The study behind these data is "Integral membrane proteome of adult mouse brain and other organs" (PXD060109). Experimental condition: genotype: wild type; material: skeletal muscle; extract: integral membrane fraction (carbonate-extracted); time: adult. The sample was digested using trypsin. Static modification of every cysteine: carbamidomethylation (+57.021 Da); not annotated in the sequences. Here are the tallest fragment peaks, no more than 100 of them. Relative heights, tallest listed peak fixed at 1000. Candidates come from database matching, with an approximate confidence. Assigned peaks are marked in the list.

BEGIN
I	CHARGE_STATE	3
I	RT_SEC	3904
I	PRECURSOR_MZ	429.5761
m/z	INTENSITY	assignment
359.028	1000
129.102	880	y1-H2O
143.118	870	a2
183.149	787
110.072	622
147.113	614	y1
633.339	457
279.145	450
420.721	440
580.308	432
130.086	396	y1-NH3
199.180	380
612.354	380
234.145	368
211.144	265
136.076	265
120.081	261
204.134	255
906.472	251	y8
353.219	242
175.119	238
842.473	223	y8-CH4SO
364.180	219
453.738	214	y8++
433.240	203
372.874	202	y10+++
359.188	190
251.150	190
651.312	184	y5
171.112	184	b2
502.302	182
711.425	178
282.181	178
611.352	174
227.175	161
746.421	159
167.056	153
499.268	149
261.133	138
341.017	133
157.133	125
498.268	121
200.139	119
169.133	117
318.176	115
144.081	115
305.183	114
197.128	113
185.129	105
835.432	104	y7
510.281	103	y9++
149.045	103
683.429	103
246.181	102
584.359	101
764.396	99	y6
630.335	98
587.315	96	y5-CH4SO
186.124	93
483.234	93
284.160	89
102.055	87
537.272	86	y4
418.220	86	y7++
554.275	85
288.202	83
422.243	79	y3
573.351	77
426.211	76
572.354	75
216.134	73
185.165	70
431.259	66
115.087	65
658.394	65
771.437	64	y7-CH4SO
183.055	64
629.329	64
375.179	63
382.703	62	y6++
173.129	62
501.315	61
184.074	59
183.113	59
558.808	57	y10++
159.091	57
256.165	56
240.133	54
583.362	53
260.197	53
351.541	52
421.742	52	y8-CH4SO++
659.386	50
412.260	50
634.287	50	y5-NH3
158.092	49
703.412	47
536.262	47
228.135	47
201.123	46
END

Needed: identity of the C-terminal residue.
It is lysine (K).

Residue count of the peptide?
12 residues.

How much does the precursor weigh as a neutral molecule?
The value is 1285.706 Da, the product of (m/z − 1.00728) and 3.

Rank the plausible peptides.
- GLPIAAINDM[Oxidation]KK, 99%